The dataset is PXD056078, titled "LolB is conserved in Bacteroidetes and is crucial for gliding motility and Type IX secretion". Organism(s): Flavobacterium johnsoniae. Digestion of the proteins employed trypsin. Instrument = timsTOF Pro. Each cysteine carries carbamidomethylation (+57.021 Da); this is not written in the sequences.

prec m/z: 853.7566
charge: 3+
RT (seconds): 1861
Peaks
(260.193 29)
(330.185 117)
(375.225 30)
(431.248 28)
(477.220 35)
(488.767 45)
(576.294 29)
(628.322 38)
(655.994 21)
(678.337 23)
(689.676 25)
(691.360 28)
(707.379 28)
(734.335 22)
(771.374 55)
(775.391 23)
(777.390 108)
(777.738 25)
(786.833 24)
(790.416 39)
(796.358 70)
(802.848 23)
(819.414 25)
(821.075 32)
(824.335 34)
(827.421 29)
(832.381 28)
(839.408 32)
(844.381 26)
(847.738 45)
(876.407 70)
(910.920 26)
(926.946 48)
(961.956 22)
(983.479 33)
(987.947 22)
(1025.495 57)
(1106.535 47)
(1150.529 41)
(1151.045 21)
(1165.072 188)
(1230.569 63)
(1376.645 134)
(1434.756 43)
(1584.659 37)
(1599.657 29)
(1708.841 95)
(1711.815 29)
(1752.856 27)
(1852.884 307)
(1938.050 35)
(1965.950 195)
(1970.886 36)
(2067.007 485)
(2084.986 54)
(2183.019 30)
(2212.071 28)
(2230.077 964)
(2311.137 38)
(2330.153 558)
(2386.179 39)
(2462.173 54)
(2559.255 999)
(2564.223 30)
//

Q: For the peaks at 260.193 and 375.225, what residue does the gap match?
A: Peak-to-peak difference 115.032; matches aspartate (D), residue mass 115.027.

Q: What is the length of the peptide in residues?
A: Number of residues: 23.

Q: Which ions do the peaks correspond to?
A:
260.193: y(2) +IK
375.225: y(3) +D
678.337: y(6) +DTS
488.767: y(9)^2 +GKI
1434.756: y(13)
775.391: y(14)^2 +D
876.407: y(16)^2 +DS
1852.884: y(17) +T
926.946: y(17)^2
1965.950: y(18) +L
983.479: y(18)^2
2067.007: y(19) +T
2230.077: y(20) +Y
1165.072: y(21)^2 +V
330.185: b(3) +VMV
707.379: b(6) +YTL
1150.529: b(21)^2
1025.495: y(19)-17^2
2212.071: y(20)-18
1106.535: y(20)-18^2
2311.137: y(21)-18
576.294: b(5)-18
790.416: b(7)-18
847.738: precursor-18^3
2559.255: precursor

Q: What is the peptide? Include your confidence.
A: VMVYTLTDSDTNKDGKIDTSDIK
Assignment confidence: 99%
Also possible: -

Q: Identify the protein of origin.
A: EF-hand domain-containing protein (SAMN05444388_10398, A0A1M5KIX2), residues 151 to 173; it is shared, with other genes numbering 1.

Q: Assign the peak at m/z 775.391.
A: The ion at m/z 775.391 is y(14)^2, corresponding to the last 14 residues (DTNKDGKIDTSDIK), charge 2+.

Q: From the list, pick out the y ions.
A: y2, y3, y6, y9, y13, y14, y16, y17, y18, y19, y20 and y21.